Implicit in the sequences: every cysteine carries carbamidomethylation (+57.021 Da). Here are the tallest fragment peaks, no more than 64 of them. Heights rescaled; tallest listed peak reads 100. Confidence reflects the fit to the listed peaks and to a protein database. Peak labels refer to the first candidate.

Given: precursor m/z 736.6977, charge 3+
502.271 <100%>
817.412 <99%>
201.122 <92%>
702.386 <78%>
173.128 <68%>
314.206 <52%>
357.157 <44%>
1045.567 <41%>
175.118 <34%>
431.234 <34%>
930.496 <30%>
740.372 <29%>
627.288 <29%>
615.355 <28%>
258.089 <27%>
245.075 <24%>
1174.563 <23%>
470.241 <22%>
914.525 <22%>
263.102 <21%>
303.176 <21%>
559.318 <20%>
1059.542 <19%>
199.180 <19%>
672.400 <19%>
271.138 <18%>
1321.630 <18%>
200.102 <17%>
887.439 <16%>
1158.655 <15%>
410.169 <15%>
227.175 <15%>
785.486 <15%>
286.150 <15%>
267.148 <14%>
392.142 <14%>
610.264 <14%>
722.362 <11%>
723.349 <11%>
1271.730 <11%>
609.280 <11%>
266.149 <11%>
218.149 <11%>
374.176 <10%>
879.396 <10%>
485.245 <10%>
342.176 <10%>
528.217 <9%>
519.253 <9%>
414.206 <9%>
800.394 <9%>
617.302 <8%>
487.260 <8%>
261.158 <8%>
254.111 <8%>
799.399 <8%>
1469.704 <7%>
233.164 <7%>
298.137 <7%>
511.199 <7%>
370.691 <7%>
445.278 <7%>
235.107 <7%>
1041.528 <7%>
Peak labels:
- y(1), 175.118
- y(2), 303.176
- y(3), 431.234
- y(4), 502.271
- y(5), 615.355
- y(6), 702.386
- y(7), 817.412
- y(8), 930.496
- y(9), 1059.542
- y(10), 1174.563
- y(11), 1321.630
- b(2), 200.102
- b(3), 271.138
- b(5), 528.217
- b(6), 627.288
- b(7), 740.372
- b(8), 887.439
- y(2)-NH3, 286.150
- y(3)-NH3, 414.206
- y(4)-NH3, 485.245
- y(7)-H2O, 799.399
- y(9)-H2O, 1041.528
- b(3)-NH3, 254.111
- b(5)-NH3, 511.199
- b(6)-H2O, 609.280
- b(6)-NH3, 610.264
- b(7)-H2O, 722.362
- b(7)-NH3, 723.349
- int. SI-CO, 173.128
- int. SI, 201.122
- int. LF-CO, 233.164
- int. FD-CO, 235.107
- int. DE, 245.075
- int. PC, 258.089
- int. LF, 261.158
- int. FD, 263.102
- int. PCV, 357.157
- int. FDE, 392.142
- int. FFD, 410.169
- int. PCVL, 470.241
Peptide: QAAPCVLFFDELDSIAQQR
Confidence: 0.99
Other contenders: none
Molecular formula: C97H150N26O31S
Cleavages seen: 16 of 18
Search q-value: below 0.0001
Protein's organism: Phaeodactylum tricornutum
Neutral mass: 2207.071 Da

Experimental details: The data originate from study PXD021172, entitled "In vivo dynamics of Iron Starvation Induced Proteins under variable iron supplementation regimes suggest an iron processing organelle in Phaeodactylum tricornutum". The sample was obtained from Phaeodactylum tricornutum. Experimental condition: material: cells. Proteins were digested with trypsin. MS instrument: Q Exactive Plus.